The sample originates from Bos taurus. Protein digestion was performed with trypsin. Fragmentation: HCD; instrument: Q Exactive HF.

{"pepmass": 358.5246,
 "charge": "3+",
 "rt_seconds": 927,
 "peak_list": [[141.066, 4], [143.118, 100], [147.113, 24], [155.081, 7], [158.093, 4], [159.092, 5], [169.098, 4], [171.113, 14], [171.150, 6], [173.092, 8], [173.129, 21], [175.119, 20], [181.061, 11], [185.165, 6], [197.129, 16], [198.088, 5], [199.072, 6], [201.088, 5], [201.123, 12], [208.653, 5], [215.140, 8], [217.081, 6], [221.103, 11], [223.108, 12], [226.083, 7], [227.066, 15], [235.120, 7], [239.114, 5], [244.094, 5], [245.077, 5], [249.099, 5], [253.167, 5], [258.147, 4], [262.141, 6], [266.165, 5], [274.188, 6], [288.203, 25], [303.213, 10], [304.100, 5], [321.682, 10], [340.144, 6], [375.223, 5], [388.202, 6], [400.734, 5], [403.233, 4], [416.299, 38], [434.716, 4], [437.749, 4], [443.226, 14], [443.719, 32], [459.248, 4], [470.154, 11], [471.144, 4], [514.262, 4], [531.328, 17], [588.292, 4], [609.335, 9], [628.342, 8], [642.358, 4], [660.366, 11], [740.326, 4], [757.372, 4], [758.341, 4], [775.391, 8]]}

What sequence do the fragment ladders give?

Taking the precursor at m/z 358.5246 with its charge of 3+, we get a neutral mass of 1072.552 Da.

From the C-terminus, the y series, with water plus one proton (19.018) as its origin:
y1 147.113: +128.095 = K
y2 303.213: +156.100 = R
y3 416.299: +113.086 = L/I
y4 531.328: +115.029 = D
y5 660.366: +129.038 = E
y6 775.391: +115.025 = D
From the final y ion to the full peptide (MH+): 298.17 = a gap, not read here

Reading, N- to C-terminus: (298.17 Da)DEDLRK (unresolved stretches are given as masses). Mass does not tell L from I, so L stands for either.

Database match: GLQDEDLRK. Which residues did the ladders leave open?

The gap of 298.17 is GLQ, calculated 298.164.
Whole peptide: calculated 1072.551 Da, measured 1072.552.

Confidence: 99%
Ions assigned:
143.118: a2
416.299: y3
443.719: y7-NH3^2
147.113: y1
531.328: y4
227.066: DE-H2O internal
443.226: y7-H2O^2
171.113: b2
660.366: y5
321.682: y5-H2O^2
303.213: y2
775.391: y6
217.081: DE-CO internal
388.202: y6^2
245.077: DE internal
266.165: y4^2
208.653: y3^2
244.094: QD internal
757.372: y6-H2O
642.358: y5-H2O
514.262: EDLR internal